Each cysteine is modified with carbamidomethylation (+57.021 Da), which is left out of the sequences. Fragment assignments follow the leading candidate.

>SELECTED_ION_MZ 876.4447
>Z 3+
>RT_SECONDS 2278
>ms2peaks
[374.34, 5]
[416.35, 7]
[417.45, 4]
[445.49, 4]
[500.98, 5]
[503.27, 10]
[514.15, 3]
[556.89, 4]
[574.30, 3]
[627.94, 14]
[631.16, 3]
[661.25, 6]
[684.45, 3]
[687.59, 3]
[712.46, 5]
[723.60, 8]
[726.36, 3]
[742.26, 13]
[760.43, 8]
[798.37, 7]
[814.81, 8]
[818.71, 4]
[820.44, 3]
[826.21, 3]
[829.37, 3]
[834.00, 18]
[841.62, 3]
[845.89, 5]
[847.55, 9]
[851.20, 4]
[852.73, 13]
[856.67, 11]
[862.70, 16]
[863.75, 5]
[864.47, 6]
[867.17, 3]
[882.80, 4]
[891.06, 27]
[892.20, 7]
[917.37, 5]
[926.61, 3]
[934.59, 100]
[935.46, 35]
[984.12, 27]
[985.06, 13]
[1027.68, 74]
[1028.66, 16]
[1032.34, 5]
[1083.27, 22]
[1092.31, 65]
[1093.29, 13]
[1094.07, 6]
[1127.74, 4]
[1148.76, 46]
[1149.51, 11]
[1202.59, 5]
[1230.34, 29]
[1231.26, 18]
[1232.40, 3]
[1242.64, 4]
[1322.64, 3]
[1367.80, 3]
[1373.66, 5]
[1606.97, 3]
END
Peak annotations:
- y4, 416.35
- y7, 723.60
- y8, 852.73
- y11++, 627.94
- y12, 1367.80
- y12++, 684.45
- y15++, 834.00
- y16++, 862.70
- y17++, 891.06
- y18++, 934.59
- y19++, 984.12
- y20++, 1027.68
- y21++, 1092.31
- y22++, 1148.76
- y23++, 1230.34
- b4, 445.49
- b5, 574.30
- b6, 661.25
- b7, 760.43
- b8, 847.55
- b13++, 631.16
- b14, 1373.66
- b14++, 687.59
- y21-H2O++, 1083.27
- b13-H2O, 1242.64
Top candidate: APYIESVSGGAEVLCELEGHIVAAR
Match confidence: 0.99
Modifications: only the fixed ones
From protein: Pyridoxal 5'-phosphate synthase subunit PdxT (pdxT, A0ABT5UTQ0)
Location: 143-167
Organism: Eubacterium limosum
Observed mass: 2626.312 Da
Stretches of unproven order: A1-P2, A11-V13, C15-L17, G19-I21, V22-R25

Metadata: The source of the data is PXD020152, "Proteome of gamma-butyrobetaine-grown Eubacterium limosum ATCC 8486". Organism(s): Eubacterium limosum. Conditions of this sample: strain: ATCC 8486; genome: CP019962.1; material: cells; treatment: gamma-butyrobetaine as growth substrate; dose: 50 mM; medium: defined anaerobic low salt medium. The sample was digested using trypsin. Instrument = Orbitrap Fusion. Expect fragment mass errors of up to 0.5 m/z.